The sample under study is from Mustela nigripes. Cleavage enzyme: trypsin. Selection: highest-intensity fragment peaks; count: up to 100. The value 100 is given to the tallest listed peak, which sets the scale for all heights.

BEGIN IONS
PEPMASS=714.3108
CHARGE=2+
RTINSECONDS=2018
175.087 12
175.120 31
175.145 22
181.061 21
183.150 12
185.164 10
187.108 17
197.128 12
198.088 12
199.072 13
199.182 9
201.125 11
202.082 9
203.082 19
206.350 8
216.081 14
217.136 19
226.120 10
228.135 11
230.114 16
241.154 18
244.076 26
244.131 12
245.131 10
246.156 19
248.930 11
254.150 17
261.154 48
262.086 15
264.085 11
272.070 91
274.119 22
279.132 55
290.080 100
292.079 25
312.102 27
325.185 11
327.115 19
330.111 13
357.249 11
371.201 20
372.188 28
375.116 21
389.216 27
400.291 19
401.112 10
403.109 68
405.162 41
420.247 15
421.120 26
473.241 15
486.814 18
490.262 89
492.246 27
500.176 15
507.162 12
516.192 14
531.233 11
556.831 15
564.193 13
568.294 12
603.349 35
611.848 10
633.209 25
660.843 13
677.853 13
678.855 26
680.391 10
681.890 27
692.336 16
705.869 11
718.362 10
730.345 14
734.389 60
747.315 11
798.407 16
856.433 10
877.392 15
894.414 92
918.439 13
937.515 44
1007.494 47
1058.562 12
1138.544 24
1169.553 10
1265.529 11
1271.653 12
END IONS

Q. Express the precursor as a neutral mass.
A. It comes to 1426.607 Da, via (m/z − 1.00728) × 2.

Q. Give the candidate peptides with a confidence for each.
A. EC(+57.02)MLC(+57.02)MLTQNK
Estimated probability: 99%

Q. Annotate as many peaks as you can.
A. 261.154 is y2 | 389.216 is y3 | 490.262 is y4 | 603.349 is y5 | 734.389 is y6 | 894.414 is y7 | 1007.494 is y8 | 1138.544 is y9 | 290.080 is b2 | 421.120 is b3 | 244.131 is y2-NH3 | 371.201 is y3-H2O | 372.188 is y3-NH3 | 473.241 is y4-NH3 | 877.392 is y7-NH3 | 272.070 is b2-H2O | 403.109 is b3-H2O | 516.192 is b4-H2O | 262.086 is a2 | 217.136 is int ML-CO | 230.114 is int TQ | 245.131 is int ML | 264.085 is int C(+57.02)M-CO | 274.119 is int LC(+57.02) | 292.079 is int C(+57.02)M | 405.162 is int C(+57.02)ML

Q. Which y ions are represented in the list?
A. y2, y3, y4, y5, y6, y7, y8 and y9.